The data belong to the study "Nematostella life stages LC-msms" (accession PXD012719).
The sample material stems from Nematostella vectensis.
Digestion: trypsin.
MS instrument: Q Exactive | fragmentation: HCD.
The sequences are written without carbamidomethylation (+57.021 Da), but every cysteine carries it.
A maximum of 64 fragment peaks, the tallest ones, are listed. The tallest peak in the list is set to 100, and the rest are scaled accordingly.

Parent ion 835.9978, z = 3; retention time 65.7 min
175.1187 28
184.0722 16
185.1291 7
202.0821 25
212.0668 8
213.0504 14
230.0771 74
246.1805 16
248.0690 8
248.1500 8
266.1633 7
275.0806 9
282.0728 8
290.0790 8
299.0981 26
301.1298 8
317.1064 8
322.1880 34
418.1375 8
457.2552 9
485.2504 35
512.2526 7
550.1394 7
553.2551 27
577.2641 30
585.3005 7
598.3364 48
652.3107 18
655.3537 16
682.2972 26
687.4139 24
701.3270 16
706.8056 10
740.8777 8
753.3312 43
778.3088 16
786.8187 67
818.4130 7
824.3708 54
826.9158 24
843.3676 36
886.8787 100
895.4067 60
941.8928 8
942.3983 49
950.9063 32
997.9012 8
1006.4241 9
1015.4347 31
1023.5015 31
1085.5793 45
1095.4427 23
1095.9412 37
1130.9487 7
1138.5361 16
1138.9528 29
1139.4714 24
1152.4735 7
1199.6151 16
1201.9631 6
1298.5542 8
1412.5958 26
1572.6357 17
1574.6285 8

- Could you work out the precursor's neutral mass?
  A neutral mass of 2504.972 Da follows from (m/z − 1.00728) × 3.

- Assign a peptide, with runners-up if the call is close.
    NDSCEQSICNCDKAAAECFAR 0.99

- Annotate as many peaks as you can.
  175.12 = y1, 553.26 = y4, 682.30 = y5, 753.33 = y6, 824.37 = y7, 895.41 = y8, 1023.50 = y9, 512.25 = y9++, 1138.54 = y10, 1298.55 = y11, 1412.60 = y12, 706.81 = y12++, 1572.64 = y13, 786.82 = y13++, 843.37 = y14++, 886.88 = y15++, 950.91 = y16++, 1015.43 = y17++, 1095.44 = y18++, 1138.95 = y19++, 230.08 = b2, 317.11 = b3, 778.31 = y13-NH3++, 941.89 = y16-H2O++, 942.40 = y16-NH3++, 1006.42 = y17-H2O++, 212.07 = b2-H2O, 213.05 = b2-NH3, 299.10 = b3-H2O, 202.08 = a2, 248.07 = internal-SC, 275.08 = internal-CN, 290.08 = internal-CE, 418.14 = internal-CEQ, 550.14 = internal-CNCD, 1095.94 = y18++ iso1

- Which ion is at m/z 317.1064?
  The ion b3 gives the peak at m/z 317.1064; it corresponds to the first 3 residues (NDS), charge 1+.

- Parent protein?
  Phospholipase A2-like central domain-containing protein (NEMVEDRAFT_v1g29089, A7RYD8), residues 80 to 100 (not unique: other genes encoding it, 1).